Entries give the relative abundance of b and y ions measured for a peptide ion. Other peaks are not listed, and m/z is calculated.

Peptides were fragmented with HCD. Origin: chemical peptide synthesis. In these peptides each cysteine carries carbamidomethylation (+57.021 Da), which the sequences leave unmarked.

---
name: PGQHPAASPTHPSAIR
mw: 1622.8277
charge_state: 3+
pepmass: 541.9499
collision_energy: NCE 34
mass_to_charge: [155.081, 175.119, 272.166, 283.140, 294.648, 330.167, 340.696, 359.240, 373.683, 420.199, 439.746, 446.272, 472.733, 483.262, 518.780, 541.262, 543.325, 554.299, 588.289, 602.825, 659.326, 671.355, 680.384, 746.358, 763.895, 781.432, 878.484, 944.458, 965.516, 1036.553, 1081.517, 1107.591, 1204.643]
RelativeIntensity: [2, 9, 14, 19, 3, 1, 10, 2, 3, 16, 9, 7, 2, 6, 4, 4, 100, 6, 3, 22, 4, 3, 9, 11, 2, 6, 19, 14, 6, 7, 2, 6, 3]
annotation: ["b2", "y1", "y5 2+", "b3", "b6 2+", "b7 2+", "y6 2+", "y3", "b8 2+", "b4", "y8 2+", "y4", "b10 2+", "y9 2+", "y10 2+", "b11 2+", "y5", "y11 2+", "b6", "y12 2+", "b7", "y13 2+", "y6", "b8", "y15 2+", "y7", "y8", "b10", "y9", "y10", "b11", "y11", "y12"]

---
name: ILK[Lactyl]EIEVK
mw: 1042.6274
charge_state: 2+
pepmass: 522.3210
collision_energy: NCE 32
mass_to_charge: [147.113, 227.175, 246.181, 309.179, 335.213, 375.224, 409.237, 427.292, 465.779, 488.308, 556.334, 617.350, 669.418, 817.467, 930.551]
RelativeIntensity: [28, 18, 26, 1, 1, 15, 11, 10, 21, 17, 11, 28, 1, 100, 37]
annotation: ["y1", "b2", "y2", "y5 2+", "b5 2+", "y3", "y6 2+", "b3", "y7 2+", "y4", "b4", "y5", "b5", "y6", "y7"]

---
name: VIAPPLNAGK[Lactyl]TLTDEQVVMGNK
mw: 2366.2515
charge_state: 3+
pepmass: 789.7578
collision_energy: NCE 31
mass_to_charge: [131.081, 147.113, 213.160, 261.156, 284.197, 318.177, 388.210, 449.218, 510.245, 548.286, 591.386, 617.311, 647.354, 667.835, 705.429, 767.893, 775.413, 796.403, 904.456, 945.485, 1019.483, 1033.604, 1042.538, 1120.530, 1134.599, 1233.614, 1463.810, 1591.800, 1592.853, 1662.837, 1776.880]
RelativeIntensity: [27, 83, 100, 43, 51, 63, 12, 64, 5, 69, 17, 24, 64, 26, 12, 14, 26, 26, 19, 4, 25, 19, 4, 23, 74, 2, 9, 8, 15, 3, 4]
annotation: ["y2 2+", "y1", "b2", "y2", "b3", "y3", "y7 2+", "y4", "y9 2+", "y5", "b6", "y11 2+", "y6", "y12 2+", "b7", "y13 2+", "y7", "y14 2+", "y8", "y17 2+", "y9", "b10", "y19 2+", "y10", "y21 2+", "y11", "b14", "y14", "b15", "y15", "y16"]

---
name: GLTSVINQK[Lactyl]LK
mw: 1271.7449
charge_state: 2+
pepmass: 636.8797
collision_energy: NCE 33
mass_to_charge: [147.113, 171.113, 260.197, 272.160, 359.193, 458.261, 460.313, 571.345, 588.372, 685.388, 702.414, 815.499, 914.567, 1001.599, 1102.647]
RelativeIntensity: [25, 34, 11, 20, 3, 3, 21, 10, 12, 8, 60, 100, 35, 39, 21]
annotation: ["y1", "b2", "y2", "b3", "b4", "b5", "y3", "b6", "y4", "b7", "y5", "y6", "y7", "y8", "y9"]

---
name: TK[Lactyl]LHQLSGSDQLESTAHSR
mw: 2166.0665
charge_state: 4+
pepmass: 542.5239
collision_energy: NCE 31
mass_to_charge: [175.119, 200.109, 235.627, 262.151, 276.661, 286.151, 302.171, 329.667, 340.690, 394.188, 397.232, 399.210, 415.255, 440.748, 450.730, 469.259, 470.247, 512.775, 514.760, 552.314, 570.288, 571.295, 584.947, 590.295, 615.789, 622.642, 634.318, 644.300, 658.327, 680.373, 687.816, 689.347, 690.859, 744.358, 787.369, 793.457, 808.387, 849.421, 880.489, 900.453, 937.510, 1024.542, 1028.512, 1139.569, 1143.539, 1230.571, 1267.628, 1374.624, 1380.712]
RelativeIntensity: [25, 7, 9, 30, 2, 6, 29, 23, 36, 6, 13, 33, 9, 10, 5, 8, 36, 9, 8, 30, 43, 54, 4, 8, 7, 1, 20, 19, 100, 20, 15, 2, 1, 5, 74, 19, 5, 2, 12, 24, 10, 3, 4, 12, 1, 1, 2, 1, 1]
annotation: ["y1", "y3 2+", "y4 2+", "y2", "b4 2+", "y5 2+", "b2", "y6 2+", "b5 2+", "y7 2+", "b6 2+", "y3", "b3", "b7 2+", "y8 2+", "b8 2+", "y4", "b9 2+", "y9 2+", "b4", "b10 2+", "y5", "y16 3+", "b16 3+", "y11 2+", "y17 3+", "b11 2+", "y12 2+", "y6", "b5", "y13 2+", "y18 3+", "b12 2+", "y14 2+", "y7", "b6", "y15 2+", "b15 2+", "b7", "y8", "b8", "b9", "y9", "b10", "y10", "y11", "b11", "y13", "b12"]

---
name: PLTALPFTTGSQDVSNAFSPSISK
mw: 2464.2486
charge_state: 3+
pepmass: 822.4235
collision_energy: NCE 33
mass_to_charge: [147.113, 211.144, 234.145, 312.192, 347.229, 383.229, 434.261, 496.313, 531.314, 593.366, 618.346, 740.434, 765.414, 836.451, 841.482, 950.494, 1037.526, 1136.595, 1251.622, 1329.668]
RelativeIntensity: [18, 38, 39, 33, 23, 100, 9, 80, 93, 8, 74, 14, 67, 35, 8, 32, 78, 12, 15, 20]
annotation: ["y1", "b2", "y2", "b3", "y3", "b4", "y4", "b5", "y5", "b6", "y6", "b7", "y7", "y8", "b8", "y9", "y10", "y11", "y12", "b13"]

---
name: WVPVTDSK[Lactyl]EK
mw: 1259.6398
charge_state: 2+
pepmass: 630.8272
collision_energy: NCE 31
mass_to_charge: [147.113, 276.155, 286.155, 390.193, 476.271, 482.276, 488.253, 493.253, 537.787, 563.304, 678.330, 698.351, 779.378, 878.447, 975.499, 1074.568, 1114.542]
RelativeIntensity: [17, 8, 15, 4, 5, 1, 51, 1, 5, 14, 7, 1, 68, 21, 100, 1, 1]
annotation: ["y1", "y2", "b2", "y6 2+", "y3", "b4", "y8 2+", "b8 2+", "y9 2+", "y4", "y5", "b6", "y6", "y7", "y8", "y9", "b9"]

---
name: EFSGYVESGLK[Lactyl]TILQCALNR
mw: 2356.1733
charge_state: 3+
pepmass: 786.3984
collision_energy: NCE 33
mass_to_charge: [175.119, 289.162, 402.246, 473.283, 584.235]
RelativeIntensity: [100, 43, 41, 50, 29]
annotation: ["y1", "y2", "y3", "y4", "b5"]

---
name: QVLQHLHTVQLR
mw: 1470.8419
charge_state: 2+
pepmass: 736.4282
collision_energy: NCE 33
mass_to_charge: [175.119, 228.134, 288.203, 341.218, 416.262, 502.293, 515.330, 616.378, 622.865, 719.420, 753.437, 866.521, 1003.580, 1131.638, 1244.722]
RelativeIntensity: [69, 37, 24, 20, 17, 29, 19, 35, 28, 32, 100, 66, 57, 22, 21]
annotation: ["y1", "b2", "y2", "b3", "y3", "y8 2+", "y4", "y5", "y10 2+", "b6", "y6", "y7", "y8", "y9", "y10"]

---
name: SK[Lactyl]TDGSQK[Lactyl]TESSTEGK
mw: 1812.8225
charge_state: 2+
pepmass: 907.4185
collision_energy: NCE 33
mass_to_charge: [147.113, 204.134, 288.155, 333.177, 389.203, 434.225, 504.230, 521.257, 561.251, 608.289, 737.331, 776.342, 838.379, 976.458, 1038.495, 1166.554, 1253.586, 1310.607, 1425.634, 1526.682]
RelativeIntensity: [8, 43, 100, 17, 46, 23, 7, 31, 5, 61, 41, 7, 79, 6, 49, 19, 18, 45, 43, 70]
annotation: ["y1", "y2", "b2", "y3", "b3", "y4", "b4", "y5", "b5", "y6", "y7", "b7", "y8", "b8", "y9", "y10", "y11", "y12", "y13", "y14"]